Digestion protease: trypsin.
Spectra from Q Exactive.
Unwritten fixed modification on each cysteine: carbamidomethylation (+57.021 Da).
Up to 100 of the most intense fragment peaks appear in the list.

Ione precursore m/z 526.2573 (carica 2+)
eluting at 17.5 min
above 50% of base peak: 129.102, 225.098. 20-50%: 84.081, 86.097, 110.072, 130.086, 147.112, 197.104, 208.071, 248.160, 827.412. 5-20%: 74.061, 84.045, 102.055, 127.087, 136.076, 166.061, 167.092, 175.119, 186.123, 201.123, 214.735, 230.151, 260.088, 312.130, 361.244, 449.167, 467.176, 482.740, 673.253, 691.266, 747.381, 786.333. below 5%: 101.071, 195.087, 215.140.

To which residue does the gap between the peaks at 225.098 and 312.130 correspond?
Observed 87.032, residue mass 87.032, matched to serine (S).

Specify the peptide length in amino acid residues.
Number of residues: 9.

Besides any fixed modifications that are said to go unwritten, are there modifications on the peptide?
No, nothing to report.

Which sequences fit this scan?
SHSDYTITK
Conf.: 99%

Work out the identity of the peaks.
y1 +K: 147.112
y2 +T: 248.160
y3 +I: 361.244
y7: 827.412
y8^2 +H: 482.740
b2 +SH: 225.098
b3 +S: 312.130
b6 +DYT: 691.266
y1-18: 129.102
y1-17: 130.086
y2-18: 230.151
b6-18: 673.253
b7-18: 786.333
a2: 197.104
internal TI: 215.140
internal SDYT: 467.176
imm. T: 74.061
imm. K-17: 84.081
imm. L/I: 86.097
imm. H: 110.072
imm. Y: 136.076

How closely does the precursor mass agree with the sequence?
The calculated value is m/z 526.2564, and the resulting error is +1.8 ppm.

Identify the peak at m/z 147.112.
m/z 147.112 represents y1, namely the last residue (K), charge 1+.